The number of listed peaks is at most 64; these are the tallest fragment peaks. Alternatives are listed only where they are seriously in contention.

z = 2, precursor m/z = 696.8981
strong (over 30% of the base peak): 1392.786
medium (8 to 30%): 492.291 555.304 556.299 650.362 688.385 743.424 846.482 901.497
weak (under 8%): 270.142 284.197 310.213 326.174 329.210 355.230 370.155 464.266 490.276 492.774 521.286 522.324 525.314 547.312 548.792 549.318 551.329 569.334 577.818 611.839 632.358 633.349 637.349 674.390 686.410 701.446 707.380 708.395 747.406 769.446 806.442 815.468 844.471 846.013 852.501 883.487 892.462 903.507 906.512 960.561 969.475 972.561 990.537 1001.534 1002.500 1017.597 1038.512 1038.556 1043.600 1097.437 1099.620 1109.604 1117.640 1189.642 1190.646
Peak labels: 547.312 is y4, 743.424 is y6 +PV, 901.497 is y8 +SA, 1038.556 is y9 +H, 1109.604 is y10 +A, 555.304 is y10 2+, 611.839 is y11 2+ +L, 284.197 is b3 +GIL, 355.230 is b4 +A, 492.291 is b5 +H, 650.362 is b7 +SA, 747.406 is b8 +P, 846.482 is b9 +V, 883.487 is y8-H2O, 632.358 is b7-H2O, 688.385 is p-NH3 2+, 1392.786 is p, 310.213 is int(PVL)
Interpretation: GILAHSAPVLTE[Carbamidomethyl]K (confidence 35%)
Precursor neutral mass: 1391.782 Da

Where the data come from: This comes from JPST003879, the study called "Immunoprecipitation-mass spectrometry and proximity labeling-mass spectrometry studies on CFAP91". The sample was taken from Mus musculus. Conditions of this sample: method: nanoLC-MS/MS, timsTOF Pro. The digesting enzyme was trypsin.